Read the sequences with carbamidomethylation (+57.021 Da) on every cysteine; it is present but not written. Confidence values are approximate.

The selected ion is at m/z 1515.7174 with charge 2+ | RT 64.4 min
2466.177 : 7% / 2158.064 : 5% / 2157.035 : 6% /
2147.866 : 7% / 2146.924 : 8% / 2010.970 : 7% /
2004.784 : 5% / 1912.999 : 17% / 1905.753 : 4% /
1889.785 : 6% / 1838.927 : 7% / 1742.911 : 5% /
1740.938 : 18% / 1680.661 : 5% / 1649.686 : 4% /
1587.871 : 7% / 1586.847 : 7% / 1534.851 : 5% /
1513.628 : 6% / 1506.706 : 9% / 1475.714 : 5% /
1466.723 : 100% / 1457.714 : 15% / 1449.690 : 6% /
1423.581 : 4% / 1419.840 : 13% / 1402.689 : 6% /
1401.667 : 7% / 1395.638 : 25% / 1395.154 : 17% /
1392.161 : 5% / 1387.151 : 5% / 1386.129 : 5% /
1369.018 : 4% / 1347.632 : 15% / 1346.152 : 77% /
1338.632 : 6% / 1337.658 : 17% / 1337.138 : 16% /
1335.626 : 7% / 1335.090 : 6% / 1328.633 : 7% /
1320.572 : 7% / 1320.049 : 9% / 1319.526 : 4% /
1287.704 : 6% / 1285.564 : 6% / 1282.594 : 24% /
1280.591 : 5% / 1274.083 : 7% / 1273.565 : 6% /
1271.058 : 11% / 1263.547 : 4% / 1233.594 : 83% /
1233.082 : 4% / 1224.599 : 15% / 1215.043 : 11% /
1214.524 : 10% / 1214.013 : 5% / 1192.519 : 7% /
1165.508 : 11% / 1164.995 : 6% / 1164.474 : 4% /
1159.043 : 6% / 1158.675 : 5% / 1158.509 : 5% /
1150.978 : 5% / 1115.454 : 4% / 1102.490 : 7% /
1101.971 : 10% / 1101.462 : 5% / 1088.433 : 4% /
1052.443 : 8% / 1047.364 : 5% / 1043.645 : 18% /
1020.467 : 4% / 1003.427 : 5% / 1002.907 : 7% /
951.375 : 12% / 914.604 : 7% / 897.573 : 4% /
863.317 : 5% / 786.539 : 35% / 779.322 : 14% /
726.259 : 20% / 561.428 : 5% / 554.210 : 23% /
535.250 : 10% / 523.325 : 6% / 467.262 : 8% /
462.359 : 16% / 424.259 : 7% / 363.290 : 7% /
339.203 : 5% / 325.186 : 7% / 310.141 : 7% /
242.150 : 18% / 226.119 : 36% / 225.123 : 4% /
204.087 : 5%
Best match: IQPQPPDEDGDHS[+79.9663]DK[+4.0251]EDEQPQVVVLK[+4.0251] - confident
Formula: C125H189[2H]8N34O51P | Calculated mass: 3029.4107 Da | Precursor mass error: +3.2 ppm | Matched intensity: 61% | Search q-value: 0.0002 | Neutral mass: 3029.420 Da
Peak labels: {"y3 +VLK[+4.0251]": 363.290, "y4 +V": 462.359, "y5 +V": 561.428, "y7 +PQ": 786.539, "y8 +Q": 914.604, "y9 +E": 1043.645, "y10 +D": 1158.675, "y11 +E": 1287.704, "y12 +K[+4.0251]": 1419.840, "y13 +D": 1534.851, "y15 +HS[+79.9663]": 1838.927, "y17 +GD": 2010.970, "y22^2": 1282.594, "y24^2 +PQ": 1395.154, "b2 +IQ": 242.150, "b3 +P": 339.203, "b4 +Q": 467.262, "b9": 1020.467, "b11 +GD": 1192.519, "y8-17": 897.573, "y15-98": 1740.938, "y17-98": 1912.999, "y19-98": 2157.035, "y22-98": 2466.177, "y22-98^2": 1233.594, "y22-18^2": 1273.565, "y22-17^2": 1274.083, "y24-98^2": 1346.152, "y24-18^2": 1386.129, "b2-17": 225.123, "b9-17": 1003.427, "b14-98": 1513.628, "b17-98": 1889.785, "b19-98": 2146.924, "b23-98^2": 1285.564, "precursor-98^2": 1466.723, "precursor-18^2": 1506.706, "int QP": 226.119, "int PPD": 310.141, "int PQV": 325.186, "int PQVV": 424.259, "int PQVVV": 523.325, "int PQPPD": 535.250, "int PPDED": 554.210}

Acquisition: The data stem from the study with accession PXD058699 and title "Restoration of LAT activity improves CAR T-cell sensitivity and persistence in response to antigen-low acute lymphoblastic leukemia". Species sampled: Homo sapiens. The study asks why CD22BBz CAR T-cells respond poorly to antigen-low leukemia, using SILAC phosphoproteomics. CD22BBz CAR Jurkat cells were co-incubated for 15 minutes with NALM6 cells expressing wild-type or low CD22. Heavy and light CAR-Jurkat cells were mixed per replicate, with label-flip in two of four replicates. Sample details: strain: Jurkat (CD22BBz CAR clone) co-incubated with NALM6; material: cells; time: 15 min co-incubation; extract: phosphopeptides (TiO2 and Fe-NTA enrichment); fraction: high pH fraction 6. Digestion was done with trypsin. Recorded with HCD fragmentation (instrument: Q Exactive HF-X).